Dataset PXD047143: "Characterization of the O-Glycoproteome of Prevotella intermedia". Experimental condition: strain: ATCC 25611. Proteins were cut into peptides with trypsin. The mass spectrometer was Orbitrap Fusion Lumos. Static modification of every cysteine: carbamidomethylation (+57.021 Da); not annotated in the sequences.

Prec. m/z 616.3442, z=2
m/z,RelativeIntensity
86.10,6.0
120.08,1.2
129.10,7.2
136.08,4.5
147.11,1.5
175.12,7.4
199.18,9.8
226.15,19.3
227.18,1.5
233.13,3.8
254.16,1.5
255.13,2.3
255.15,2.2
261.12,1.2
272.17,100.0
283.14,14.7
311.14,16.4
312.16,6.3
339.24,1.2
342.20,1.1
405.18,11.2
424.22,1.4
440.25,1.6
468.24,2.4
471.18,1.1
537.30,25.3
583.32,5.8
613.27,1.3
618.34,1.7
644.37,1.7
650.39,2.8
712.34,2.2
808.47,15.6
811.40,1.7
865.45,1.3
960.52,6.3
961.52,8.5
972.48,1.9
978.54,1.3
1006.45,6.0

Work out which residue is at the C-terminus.
Arginine [R].

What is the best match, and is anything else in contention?
YFIPKPVDPR - 99%

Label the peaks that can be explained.
175.12 is y_1 | 272.17 is y_2 | 583.32 is y_5 | 808.47 is y_7 | 311.14 is b_2 | 424.22 is b_3 | 960.52 is b_8 | 254.16 is y_2-H2O | 255.15 is y_2-NH3 | 283.14 is a_2 | 226.15 is int PK | 312.16 is int PVD | 339.24 is int IPK | 440.25 is int KPVD | 537.30 is int PKPVD | 86.10 is immonium L/I | 120.08 is immonium F | 136.08 is immonium Y